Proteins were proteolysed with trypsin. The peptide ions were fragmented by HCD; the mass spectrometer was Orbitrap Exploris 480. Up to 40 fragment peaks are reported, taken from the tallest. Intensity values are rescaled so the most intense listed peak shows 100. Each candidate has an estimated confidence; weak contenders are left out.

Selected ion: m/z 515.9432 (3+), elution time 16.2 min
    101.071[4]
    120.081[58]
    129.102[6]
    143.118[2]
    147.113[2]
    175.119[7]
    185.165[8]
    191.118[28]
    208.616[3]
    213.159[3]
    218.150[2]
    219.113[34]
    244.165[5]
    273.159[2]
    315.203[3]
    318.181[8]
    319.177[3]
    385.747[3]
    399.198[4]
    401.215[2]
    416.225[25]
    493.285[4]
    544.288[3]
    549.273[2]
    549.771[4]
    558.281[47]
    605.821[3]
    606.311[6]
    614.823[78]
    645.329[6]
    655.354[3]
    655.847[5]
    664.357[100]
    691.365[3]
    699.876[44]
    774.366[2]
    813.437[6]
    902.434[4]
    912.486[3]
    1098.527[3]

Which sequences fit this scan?
FAVIGRQETQPSGR
Posterior probability: 0.99

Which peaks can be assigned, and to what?
101.071 = Imm-Q | 120.081 = Imm-F | 175.119 = y1 | 185.165 = internal VI-28 | 191.118 = a2 | 208.616 = y4^2+ | 213.159 = internal VI | 219.113 = b2 | 318.181 = b3 | 399.198 = y4-17 | 416.225 = y4 | 544.288 = y5 | 549.273 = y10-18^2+ | 549.771 = y10-17^2+ | 558.281 = y10^2+ | 606.311 = y11-17^2+ | 614.823 = y11^2+ | 645.329 = y6 | 655.354 = y12-18^2+ | 655.847 = y12-17^2+ | 664.357 = y12^2+ | 691.365 = y13-17^2+ | 699.876 = y13^2+ | 774.366 = y7 | 902.434 = y8 | 1098.527 = y10-17